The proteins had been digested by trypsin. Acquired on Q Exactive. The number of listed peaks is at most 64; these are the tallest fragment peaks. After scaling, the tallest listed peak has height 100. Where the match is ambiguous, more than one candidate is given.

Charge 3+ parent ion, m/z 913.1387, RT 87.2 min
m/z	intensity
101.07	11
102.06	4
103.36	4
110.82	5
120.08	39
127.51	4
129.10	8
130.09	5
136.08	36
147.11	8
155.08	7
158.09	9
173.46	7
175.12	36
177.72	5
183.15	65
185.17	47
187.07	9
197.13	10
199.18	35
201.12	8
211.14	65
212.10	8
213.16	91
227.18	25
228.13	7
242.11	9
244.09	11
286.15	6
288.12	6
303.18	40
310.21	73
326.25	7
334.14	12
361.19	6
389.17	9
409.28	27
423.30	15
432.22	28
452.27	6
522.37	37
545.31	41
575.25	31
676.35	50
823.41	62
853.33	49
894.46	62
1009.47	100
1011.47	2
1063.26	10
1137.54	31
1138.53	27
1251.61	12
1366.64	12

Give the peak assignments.
213.16 -> b(2), 310.21 -> int(PIV), 183.15 -> int(IP-CO), 211.14 -> int(IP), 823.41 -> y(7), 894.46 -> y(8), 676.35 -> y(6), 185.17 -> a(2), 545.31 -> y(5), 303.18 -> y(3), 120.08 -> imm F, 136.08 -> imm Y, 175.12 -> y(1), 199.18 -> int(LI-CO), 1137.54 -> y(10), 575.25 -> int(PGSFGE), 432.22 -> y(4), 227.18 -> int(LI), 423.30 -> b(4), 334.14 -> int(FGE), 101.07 -> imm Q, 244.09 -> int(QD), 197.13 -> int(VP), 187.07 -> int(GE), 158.09 -> y(1)-NH3, 242.11 -> int(PGS), 326.25 -> b(3), 155.08 -> int(PG), 286.15 -> y(3)-NH3, 102.06 -> imm E

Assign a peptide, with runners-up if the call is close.
1) VLIPIVPGSFGEYDLQDAFMLEGAR (confident, 98%)

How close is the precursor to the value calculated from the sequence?
The m/z should be 913.1350 in theory, so the error is +4.0 ppm.

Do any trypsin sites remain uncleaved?
The peptide contains none.

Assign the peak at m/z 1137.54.
m/z 1137.54 is identified as y(10), representing the last 10 residues (QDAFMLEGAR), charge 1+.

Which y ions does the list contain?
y1, y3, y4, y5, y6, y7, y8 and y10.